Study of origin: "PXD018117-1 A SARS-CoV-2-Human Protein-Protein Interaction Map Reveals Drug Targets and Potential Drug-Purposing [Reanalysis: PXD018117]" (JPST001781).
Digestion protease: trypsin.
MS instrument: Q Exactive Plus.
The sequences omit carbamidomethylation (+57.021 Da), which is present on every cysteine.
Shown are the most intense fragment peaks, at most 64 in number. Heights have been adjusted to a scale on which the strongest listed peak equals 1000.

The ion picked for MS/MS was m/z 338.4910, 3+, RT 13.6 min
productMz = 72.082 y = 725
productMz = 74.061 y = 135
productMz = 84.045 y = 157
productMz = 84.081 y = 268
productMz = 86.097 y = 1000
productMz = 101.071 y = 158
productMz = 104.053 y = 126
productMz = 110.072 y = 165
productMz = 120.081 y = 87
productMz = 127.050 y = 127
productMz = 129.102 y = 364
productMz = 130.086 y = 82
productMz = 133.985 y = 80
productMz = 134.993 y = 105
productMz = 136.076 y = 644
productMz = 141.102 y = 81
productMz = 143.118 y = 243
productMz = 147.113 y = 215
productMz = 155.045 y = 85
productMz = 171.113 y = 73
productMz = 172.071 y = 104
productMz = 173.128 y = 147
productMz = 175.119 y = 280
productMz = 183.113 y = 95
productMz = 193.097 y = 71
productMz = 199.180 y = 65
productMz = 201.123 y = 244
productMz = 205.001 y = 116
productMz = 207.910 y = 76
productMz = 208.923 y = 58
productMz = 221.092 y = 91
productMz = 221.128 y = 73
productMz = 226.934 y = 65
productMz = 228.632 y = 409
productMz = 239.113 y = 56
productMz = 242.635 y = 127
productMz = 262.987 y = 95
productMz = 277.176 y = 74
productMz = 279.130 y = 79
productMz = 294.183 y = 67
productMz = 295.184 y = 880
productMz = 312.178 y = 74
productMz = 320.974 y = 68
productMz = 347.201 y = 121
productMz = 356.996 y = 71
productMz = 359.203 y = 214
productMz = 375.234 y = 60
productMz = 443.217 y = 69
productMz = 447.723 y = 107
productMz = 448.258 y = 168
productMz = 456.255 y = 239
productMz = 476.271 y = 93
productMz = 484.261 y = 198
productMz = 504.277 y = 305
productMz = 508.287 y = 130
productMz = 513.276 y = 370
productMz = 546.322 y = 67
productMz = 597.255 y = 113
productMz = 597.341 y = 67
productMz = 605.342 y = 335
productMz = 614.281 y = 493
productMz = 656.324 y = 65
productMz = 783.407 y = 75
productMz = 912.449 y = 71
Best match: GNDLGNMHR
Probability: 0.99
Chemical formula: C39H64N16O14S
Theoretical neutral mass: 1012.4509 Da
Mass error: +0.3 ppm
Matched intensity: 22%
Bond coverage: 6 of 8
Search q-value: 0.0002
Precursor neutral mass: 1012.451 Da
Order not shown by the fragments: G1-N2, D3-L4
Ions assigned: y1 +R 175.12; y2 +H 312.18; y3 +M 443.22; y4++ +N 279.13; y5 +G 614.28; b2 +GN 172.07; y5-NH3 597.26; b2-NH3 155.05; immonium L/I 86.10; immonium M 104.05; immonium H 110.07